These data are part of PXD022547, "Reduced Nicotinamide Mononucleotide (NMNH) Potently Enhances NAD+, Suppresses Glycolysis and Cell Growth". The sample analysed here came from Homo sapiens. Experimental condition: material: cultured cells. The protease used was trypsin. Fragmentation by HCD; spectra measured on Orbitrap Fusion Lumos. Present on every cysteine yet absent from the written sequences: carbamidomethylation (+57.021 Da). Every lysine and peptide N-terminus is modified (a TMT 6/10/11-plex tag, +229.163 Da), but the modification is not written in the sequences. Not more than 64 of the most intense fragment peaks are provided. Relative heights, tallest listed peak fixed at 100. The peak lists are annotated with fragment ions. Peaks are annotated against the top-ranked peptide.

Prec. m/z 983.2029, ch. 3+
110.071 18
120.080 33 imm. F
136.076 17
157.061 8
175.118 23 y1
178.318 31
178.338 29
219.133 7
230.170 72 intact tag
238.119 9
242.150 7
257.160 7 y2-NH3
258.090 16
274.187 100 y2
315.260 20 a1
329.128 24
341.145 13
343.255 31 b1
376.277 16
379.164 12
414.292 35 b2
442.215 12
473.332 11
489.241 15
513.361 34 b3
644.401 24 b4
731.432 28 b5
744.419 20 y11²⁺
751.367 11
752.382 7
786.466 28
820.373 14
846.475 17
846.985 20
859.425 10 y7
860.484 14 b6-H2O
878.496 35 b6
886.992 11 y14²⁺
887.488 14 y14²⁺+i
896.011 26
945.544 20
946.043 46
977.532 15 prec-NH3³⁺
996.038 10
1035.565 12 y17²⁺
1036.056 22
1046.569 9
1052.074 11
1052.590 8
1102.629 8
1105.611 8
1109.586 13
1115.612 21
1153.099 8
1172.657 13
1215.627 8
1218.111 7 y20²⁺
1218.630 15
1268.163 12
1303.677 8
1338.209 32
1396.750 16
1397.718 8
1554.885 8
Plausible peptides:
- IAVMSFPAEGVESALKNNIEDVR (prob. 99%)
Chemical formula: C124[13C]8H217N31[15N]2O40S
Monoisotopic mass: 2946.5890 Da
Matched intensity: 45%
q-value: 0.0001
From protein: Cyclin-G-associated kinase (GAK, O14976)
Location: 417-439
Organism: Homo sapiens
Measured neutral mass: 2946.587 Da
Order not fixed by the main ion series: P7-E9, G10-E12, S13-K16, N17-D21